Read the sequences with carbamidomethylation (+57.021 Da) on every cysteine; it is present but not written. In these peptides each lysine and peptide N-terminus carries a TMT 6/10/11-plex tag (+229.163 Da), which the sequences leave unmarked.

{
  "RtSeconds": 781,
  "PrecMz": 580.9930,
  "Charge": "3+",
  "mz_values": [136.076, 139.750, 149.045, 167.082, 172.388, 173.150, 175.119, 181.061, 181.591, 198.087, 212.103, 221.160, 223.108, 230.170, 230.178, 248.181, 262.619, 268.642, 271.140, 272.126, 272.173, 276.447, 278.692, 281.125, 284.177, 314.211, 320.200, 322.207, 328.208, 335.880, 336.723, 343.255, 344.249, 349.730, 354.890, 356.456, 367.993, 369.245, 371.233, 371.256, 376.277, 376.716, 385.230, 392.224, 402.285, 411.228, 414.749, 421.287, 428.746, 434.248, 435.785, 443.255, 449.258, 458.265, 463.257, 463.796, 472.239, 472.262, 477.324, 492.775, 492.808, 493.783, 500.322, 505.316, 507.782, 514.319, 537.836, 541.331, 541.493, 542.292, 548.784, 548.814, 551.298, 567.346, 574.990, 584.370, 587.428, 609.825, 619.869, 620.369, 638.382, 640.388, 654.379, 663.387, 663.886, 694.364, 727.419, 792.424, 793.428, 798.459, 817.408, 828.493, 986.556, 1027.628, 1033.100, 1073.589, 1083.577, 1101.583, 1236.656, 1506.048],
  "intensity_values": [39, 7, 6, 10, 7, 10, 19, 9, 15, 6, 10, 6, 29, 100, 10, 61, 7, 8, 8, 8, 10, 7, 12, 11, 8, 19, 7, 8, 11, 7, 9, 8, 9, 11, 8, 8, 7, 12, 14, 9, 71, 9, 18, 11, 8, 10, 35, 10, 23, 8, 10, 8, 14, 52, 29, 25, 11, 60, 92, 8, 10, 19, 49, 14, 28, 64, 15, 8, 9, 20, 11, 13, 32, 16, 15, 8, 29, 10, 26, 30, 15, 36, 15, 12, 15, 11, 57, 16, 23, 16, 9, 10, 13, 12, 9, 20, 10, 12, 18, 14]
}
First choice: RPTANSSASYTK
Match confidence: confident, 99%
Modified residues: only the fixed ones; Error: -0.0 ppm; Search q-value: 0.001; Source protein: DnaJ homolog subfamily C member 27 (Dnajc27, Q6IML7); Location: 192-203; Stretches of unproven order: R1-T3
What each peak is: 230.170 = intact tag; 477.324 = y2; 376.277 = y1; 472.262 = b7^2; 727.419 = y4; 136.076 = immonium Y; 640.388 = y3; 551.298 = b9^2; 463.257 = b7-H2O^2; 507.782 = b8^2; 428.746 = b6^2; 1073.589 = a9; 542.292 = b9-H2O^2; 385.230 = b5^2; 567.346 = b3-NH3; 798.459 = y5; 574.990 = p-H2O^3; 638.382 = b4-NH3; 1101.583 = b9; 328.208 = b4^2; 1083.577 = b9-H2O; 376.716 = b5-NH3^2; 284.177 = b3-NH3^2; 584.370 = b3; 434.248 = y6-H2O^2

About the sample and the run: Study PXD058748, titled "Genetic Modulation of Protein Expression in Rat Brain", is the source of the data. Species: Rattus norvegicus. Experimental condition: material: whole brain. Protein cleavage by trypsin. Setup: Orbitrap Fusion, HCD.